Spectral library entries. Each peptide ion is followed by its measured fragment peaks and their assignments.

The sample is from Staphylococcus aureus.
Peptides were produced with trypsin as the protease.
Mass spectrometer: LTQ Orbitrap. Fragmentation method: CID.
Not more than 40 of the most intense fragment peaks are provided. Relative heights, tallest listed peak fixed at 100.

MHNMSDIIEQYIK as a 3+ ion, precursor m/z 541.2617
210.025; 9
274.118; 6
275.103; 7
293.113; 7
350.134; 10
366.033; 7
370.136; 18
388.146; 22
397.226; 13 y6++
401.173; 7
406.157; 27
409.173; 5
415.170; 14 b7++
419.156; 7
437.167; 72
457.715; 5
471.712; 20 b8++
476.284; 12
487.193; 5
488.178; 34
505.204; 57
506.188; 95
523.215; 79
523.262; 6
523.757; 7
524.199; 100
531.776; 12
532.272; 23
532.766; 18
534.231; 6
548.232; 7
551.319; 7 y4
680.361; 31 y5
681.796; 9 b11++
716.249; 6 b6
738.337; 29 b12++
793.446; 23 y6
829.333; 23 b7
854.421; 5
896.437; 8
Probability: 0.99

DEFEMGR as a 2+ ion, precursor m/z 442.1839
178.334; 13
179.049; 2
181.061; 5
199.072; 3
217.082; 19 a2
221.128; 6
232.140; 6 y2
245.077; 45 b2
249.123; 4
280.158; 3
320.149; 6 y5++
351.666; 4
363.181; 19 y3
374.135; 5 b3-H2O
392.145; 11 b3
402.195; 2
413.578; 4
423.969; 2
424.021; 11
424.178; 7
424.244; 3
425.006; 5
425.249; 4
430.551; 3
432.720; 16
433.179; 21 precursor-H2O++
433.586; 3
435.573; 2
436.222; 17
436.556; 5
436.894; 2
474.218; 3 y4-H2O
492.224; 31 y4
521.188; 8 b4
522.290; 3
634.323; 13
639.292; 100 y5
652.229; 4 b5
720.355; 3
738.366; 3
Probability: 0.95

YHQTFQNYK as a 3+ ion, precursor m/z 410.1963
178.335; 14
185.165; 24
201.123; 9
210.026; 11
213.160; 15
221.092; 8
282.146; 15
295.141; 100
316.154; 13
325.159; 62
330.151; 23 b5-H2O++
339.157; 30 b5++
373.920; 9
374.919; 8
378.831; 13
382.282; 14
391.930; 15
392.230; 24
392.927; 13
398.518; 24
398.888; 27
400.604; 13
400.708; 32
401.182; 23
401.700; 9
402.194; 13
403.186; 14 b6++
403.536; 21
404.194; 61 precursor-H2O+++
404.564; 22
424.220; 16 y3
530.236; 11 b4
552.278; 77 y4
577.336; 13
588.337; 9
605.274; 8
608.272; 97
619.305; 32
634.351; 9
706.335; 10
Probability: 0.90

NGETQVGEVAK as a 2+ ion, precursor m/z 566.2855
172.072; 3 b2
218.150; 5 y2
284.088; 4 b3-NH3
301.114; 26 b3
317.218; 9 y3
384.152; 3 b4-H2O
385.136; 5 b4-NH3
402.162; 10 b4
446.262; 7 y4
495.185; 4
500.259; 6 y10-H2O++
503.283; 57 y5
509.264; 6 y10++
512.211; 3 b5-H2O
513.195; 5 b5-NH3
530.220; 8 b5
539.763; 4
540.256; 6
548.273; 6
548.768; 36
557.281; 100 precursor-H2O++
594.252; 4
595.241; 4
602.351; 30 y6
611.279; 3 b6-H2O
612.263; 14 b6-NH3
629.289; 18 b6
669.285; 3 b7-NH3
681.657; 3
686.312; 3 b7
730.410; 26 y7
798.326; 4 b8-NH3
815.353; 7 b8
831.457; 90 y8
897.398; 4 b9-NH3
914.421; 9 b9
960.499; 8 y9
968.432; 5 b10-NH3
985.458; 9 b10
1027.505; 4
Probability: 0.99

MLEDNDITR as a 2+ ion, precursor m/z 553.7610
149.675; 2
172.115; 2
210.026; 2
217.137; 19 a2
245.132; 14 b2
276.167; 8 y2
374.175; 7 b3
389.251; 4 y3
421.059; 3
475.986; 16
477.982; 2
488.241; 8 y8++
489.202; 4 b4
504.279; 3 y4
526.270; 4
535.016; 2
535.209; 2
535.253; 2
544.231; 2
544.280; 4
544.759; 9 precursor-H2O++
545.253; 7 precursor-NH3++
562.283; 7
618.321; 5 y5
630.078; 11
632.073; 2
661.350; 2
685.004; 2
685.997; 6
701.239; 2 b6-NH3
718.270; 2 b6
722.374; 2
732.392; 2
733.348; 22 y6
814.333; 2 b7-NH3
831.351; 2 b7
844.380; 3 y7-H2O
862.390; 100 y7
881.399; 4
975.475; 10 y8
Probability: 0.99